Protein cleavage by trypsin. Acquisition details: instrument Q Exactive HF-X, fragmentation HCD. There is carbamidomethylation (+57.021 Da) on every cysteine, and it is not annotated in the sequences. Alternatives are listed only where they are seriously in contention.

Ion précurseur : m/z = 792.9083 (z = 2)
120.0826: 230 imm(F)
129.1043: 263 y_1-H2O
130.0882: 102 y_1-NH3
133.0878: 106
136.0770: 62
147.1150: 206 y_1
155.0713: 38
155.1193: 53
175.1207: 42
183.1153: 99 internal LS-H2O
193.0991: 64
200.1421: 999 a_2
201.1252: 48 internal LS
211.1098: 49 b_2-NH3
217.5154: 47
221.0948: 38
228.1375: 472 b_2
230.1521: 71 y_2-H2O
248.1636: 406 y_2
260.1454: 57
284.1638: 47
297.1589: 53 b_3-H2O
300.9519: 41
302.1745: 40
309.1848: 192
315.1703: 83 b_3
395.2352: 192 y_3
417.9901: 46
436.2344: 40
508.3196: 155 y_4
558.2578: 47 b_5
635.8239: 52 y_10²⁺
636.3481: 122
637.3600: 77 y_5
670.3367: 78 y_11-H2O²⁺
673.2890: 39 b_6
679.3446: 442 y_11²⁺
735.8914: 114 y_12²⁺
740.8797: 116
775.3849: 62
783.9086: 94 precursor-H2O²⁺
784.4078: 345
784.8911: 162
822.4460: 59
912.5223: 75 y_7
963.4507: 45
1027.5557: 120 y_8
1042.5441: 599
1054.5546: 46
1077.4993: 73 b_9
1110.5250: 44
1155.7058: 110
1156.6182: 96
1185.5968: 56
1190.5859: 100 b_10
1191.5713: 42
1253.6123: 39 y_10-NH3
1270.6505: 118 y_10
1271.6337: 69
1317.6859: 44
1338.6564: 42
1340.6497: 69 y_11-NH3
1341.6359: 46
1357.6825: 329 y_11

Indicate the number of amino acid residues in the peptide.
The peptide has 13 residues.

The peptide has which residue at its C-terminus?
Residue: lysine (K).

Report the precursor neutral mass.
Evaluating 2 × (m/z − 1.00728) gives 1583.802 Da.

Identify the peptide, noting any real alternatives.
NLSNEDKFELFTK, probability 0.99